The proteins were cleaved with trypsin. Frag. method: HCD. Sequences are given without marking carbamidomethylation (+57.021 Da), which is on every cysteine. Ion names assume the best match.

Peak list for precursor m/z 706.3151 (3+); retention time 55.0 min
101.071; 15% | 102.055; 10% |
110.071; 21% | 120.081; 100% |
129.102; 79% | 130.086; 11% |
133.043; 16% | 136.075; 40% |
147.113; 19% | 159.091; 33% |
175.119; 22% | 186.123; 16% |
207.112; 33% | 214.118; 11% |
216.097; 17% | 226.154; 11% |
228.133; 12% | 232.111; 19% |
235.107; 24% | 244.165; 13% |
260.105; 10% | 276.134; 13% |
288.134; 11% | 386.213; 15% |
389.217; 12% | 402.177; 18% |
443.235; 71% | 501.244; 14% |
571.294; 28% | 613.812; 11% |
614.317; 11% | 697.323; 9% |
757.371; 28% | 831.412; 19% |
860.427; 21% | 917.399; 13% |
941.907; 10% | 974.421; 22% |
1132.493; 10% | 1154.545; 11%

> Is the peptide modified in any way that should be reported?
No, there is none to report.

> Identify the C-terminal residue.
The residue is arginine (R).

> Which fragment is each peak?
{"120.08": "immonium F", "443.24": "y4", "136.08": "immonium Y", "207.11": "a2", "159.09": "immonium W", "571.29": "y5", "757.37": "y6", "235.11": "b2", "974.42": "y8", "175.12": "y1", "216.10": "internal GTG", "133.04": "immonium C(cam)", "101.07": "immonium Q", "386.21": "y3", "917.40": "y7", "288.13": "b3-H2O", "1132.49": "y10", "102.06": "immonium E"}

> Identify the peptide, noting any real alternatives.
FSAMKYEQGTGCWQGPNR
Certainty: confident, 99%

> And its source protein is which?
Glucosidase 2 subunit beta (PRKCSH, P14314), residues 460 to 477.